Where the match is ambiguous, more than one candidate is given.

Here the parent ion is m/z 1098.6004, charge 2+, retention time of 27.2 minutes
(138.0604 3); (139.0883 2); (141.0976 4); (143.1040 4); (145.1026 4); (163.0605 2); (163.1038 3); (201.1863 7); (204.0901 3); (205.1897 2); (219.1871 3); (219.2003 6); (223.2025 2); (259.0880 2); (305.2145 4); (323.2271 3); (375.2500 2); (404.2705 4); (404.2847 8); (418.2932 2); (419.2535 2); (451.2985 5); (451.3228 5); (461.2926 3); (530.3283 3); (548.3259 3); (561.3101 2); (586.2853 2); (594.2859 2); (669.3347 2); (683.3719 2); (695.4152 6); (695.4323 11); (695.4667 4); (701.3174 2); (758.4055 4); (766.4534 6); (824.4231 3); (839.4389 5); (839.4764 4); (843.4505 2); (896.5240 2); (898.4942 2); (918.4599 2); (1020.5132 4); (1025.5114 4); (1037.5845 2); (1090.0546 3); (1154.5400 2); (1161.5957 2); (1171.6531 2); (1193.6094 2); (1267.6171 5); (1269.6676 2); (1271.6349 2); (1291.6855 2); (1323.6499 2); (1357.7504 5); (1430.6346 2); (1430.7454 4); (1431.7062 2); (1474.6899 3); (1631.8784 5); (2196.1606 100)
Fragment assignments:
mz,ion
451.3228,y(1)
695.4323,y(3)
1171.6531,y(7)
1357.7504,y(9)
404.2847,b(1)
461.2926,b(2)
548.3259,b(3)
839.4389,b(5)
1025.5114,b(7)
1154.5400,b(8)
1267.6171,b(9)
530.3283,b(3)-H2O
1090.0546,prec-NH3(2+)
2196.1606,prec
Leading candidate: (+304.21)-VGSYQGEEIYAPFK(+304.21)
Posterior probability: 90%
PTMs: an iTRAQ 8-plex tag on the N-terminus and an iTRAQ 8-plex tag on K14 | Calculated monoisotopic mass: 2195.1724 Da | Matched intensity: 51% | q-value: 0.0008 | Residues whose order the peaks leave open: Y4-Q5, G6-E7, Y10-A11, P12-F13

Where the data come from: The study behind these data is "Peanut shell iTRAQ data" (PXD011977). This sample is of Arachis hypogaea origin. Sample conditions: run type: fraction series; material: shell; extract: high-pH reversed-phase peptide fraction; itraq channels: mixed treatment conditions. The digesting enzyme was trypsin. The peptides were measured on TripleTOF 5600.